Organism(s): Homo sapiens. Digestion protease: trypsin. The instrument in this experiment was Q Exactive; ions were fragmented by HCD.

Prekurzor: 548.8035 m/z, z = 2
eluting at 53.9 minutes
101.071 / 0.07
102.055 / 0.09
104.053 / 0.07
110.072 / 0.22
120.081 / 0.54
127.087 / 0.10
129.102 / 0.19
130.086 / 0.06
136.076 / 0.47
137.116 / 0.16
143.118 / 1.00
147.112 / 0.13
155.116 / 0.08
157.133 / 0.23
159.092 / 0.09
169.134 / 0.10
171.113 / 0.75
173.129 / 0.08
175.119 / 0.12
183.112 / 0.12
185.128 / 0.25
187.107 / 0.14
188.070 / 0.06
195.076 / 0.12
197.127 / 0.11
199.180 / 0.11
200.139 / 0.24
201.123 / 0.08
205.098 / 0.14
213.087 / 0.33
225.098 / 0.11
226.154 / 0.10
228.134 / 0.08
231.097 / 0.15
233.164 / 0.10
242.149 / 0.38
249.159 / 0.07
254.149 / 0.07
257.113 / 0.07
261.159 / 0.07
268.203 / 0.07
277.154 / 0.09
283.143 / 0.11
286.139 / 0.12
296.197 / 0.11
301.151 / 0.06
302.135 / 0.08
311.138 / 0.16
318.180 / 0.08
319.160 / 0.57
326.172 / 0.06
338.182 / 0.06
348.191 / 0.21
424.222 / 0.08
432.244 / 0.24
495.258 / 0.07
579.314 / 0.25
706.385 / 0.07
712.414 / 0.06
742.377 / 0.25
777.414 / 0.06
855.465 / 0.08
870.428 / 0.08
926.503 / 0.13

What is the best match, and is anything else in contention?
AVALYFID[+57.0215]K
Chance of being right: 90%

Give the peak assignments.
mz,ion
147.112,y1 +K
319.160,y2 +D[+57.0215]
432.244,y3 +I
579.314,y4 +F
742.377,y5 +Y
855.465,y6 +L
926.503,y7 +A
171.113,b2 +AV
242.149,b3 +A
129.102,y1-H2O
130.086,y1-NH3
301.151,y2-H2O
302.135,y2-NH3
143.118,a2
157.133,internal AL-CO
185.128,internal AL
233.164,internal FI-CO
249.159,internal LY-CO
261.159,internal FI
277.154,internal LY
283.143,internal YF-CO
286.139,internal ID[+57.0215]
311.138,internal YF
348.191,internal ALY
424.222,internal LYF
495.258,internal ALYF
120.081,immonium F
136.076,immonium Y

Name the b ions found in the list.
b2 and b3.

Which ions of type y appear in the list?
y1, y2, y3, y4, y5, y6 and y7.

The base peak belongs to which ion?
The ion a2 accounts for m/z 143.118: the first 2 residues (AV), charge 1+, minus CO.

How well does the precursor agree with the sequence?
The calculated m/z equals 548.8055; accordingly, the error equals -3.6 ppm.